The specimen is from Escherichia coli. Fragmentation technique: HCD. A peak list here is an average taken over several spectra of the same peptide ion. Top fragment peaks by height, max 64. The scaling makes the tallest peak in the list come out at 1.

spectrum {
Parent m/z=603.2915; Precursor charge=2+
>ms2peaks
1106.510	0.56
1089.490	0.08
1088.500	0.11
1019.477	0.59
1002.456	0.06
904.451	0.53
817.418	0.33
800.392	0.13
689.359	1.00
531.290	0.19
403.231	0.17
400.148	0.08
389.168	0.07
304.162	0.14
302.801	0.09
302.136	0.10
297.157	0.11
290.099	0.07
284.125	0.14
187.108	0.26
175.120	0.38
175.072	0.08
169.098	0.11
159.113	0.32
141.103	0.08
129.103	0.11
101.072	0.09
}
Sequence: VSDSQSAQVER
Match confidence: confident, 99%
Other candidates: -
Marked peaks:
689.359	y6
1019.477	y9
1106.510	y10
904.451	y8
175.120	y1
817.418	y7
159.113	a2
187.108	b2
531.290	y4
403.231	y3
304.162	y2
284.125	b3-H2O
800.392	y7-NH3
169.098	b2-H2O
1088.500	y10-H2O
302.136	b3
101.072	Q immonium
1089.490	y10-NH3
290.099	int(SDS)
389.168	b4
1002.456	y9-NH3